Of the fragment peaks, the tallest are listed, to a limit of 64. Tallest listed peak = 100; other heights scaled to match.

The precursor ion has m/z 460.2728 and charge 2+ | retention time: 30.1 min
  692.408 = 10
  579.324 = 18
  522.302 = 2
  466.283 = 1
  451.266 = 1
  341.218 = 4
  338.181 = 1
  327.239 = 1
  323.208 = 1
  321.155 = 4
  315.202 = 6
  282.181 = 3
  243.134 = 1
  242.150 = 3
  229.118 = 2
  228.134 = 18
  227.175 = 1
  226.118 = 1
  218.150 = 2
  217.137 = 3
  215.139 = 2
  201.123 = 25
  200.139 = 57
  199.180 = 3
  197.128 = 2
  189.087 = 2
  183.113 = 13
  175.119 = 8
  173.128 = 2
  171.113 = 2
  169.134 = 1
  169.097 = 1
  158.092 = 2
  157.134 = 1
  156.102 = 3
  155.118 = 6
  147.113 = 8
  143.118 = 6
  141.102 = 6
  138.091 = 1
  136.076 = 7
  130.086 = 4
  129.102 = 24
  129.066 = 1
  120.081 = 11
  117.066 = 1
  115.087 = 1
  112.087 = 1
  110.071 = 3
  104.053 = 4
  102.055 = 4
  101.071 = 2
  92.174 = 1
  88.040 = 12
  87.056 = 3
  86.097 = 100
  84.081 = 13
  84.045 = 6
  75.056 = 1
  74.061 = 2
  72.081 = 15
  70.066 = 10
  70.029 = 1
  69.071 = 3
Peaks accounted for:
- y1+ +R, 175.119
- y2+ +Y, 338.181
- y3+ +I, 451.266
- y4+ +A, 522.302
- y5+ +G, 579.324
- y6+ +I, 692.408
- b2+ +NL, 228.134
- b3+ +I, 341.218
- y1-NH3+, 158.092
- y2-NH3+, 321.155
- b3-H2O+, 323.208
- a1+, 87.056
- a2+, 200.139
- GA-CO internal, 101.071
- GA internal, 129.066
- IG-CO internal, 143.118
- IG internal, 171.113
- LI-CO internal, 199.180
- LI internal, 227.175
- IGA internal, 242.150
- L/I immonium, 86.097
- R-NH3 immonium, 112.087
- Y immonium, 136.076
Sequence: NLIGAIYR (firm)
Modified residues: none; Formula: C42H70N12O11; Calculated monoisotopic mass: 918.5287 Da; Error: +2.5 ppm; Explained intensity: 55%; Protein: Nucleoside diphosphate kinase (ndk, B6EGY3); Taxon: Aliivibrio salmonicida; Residues the ladder does not order: N1-L2

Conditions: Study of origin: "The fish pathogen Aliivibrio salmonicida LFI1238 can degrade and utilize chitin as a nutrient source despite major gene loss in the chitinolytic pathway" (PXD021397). The sample derives from Aliivibrio salmonicida LFI1238. Sample details: strain: LFI1238; medium: minimal medium with 1% beta-chitin as sole carbon source; time: mid-exponential phase. Digestion protease: trypsin. Acquisition details: instrument Q Exactive, fragmentation HCD.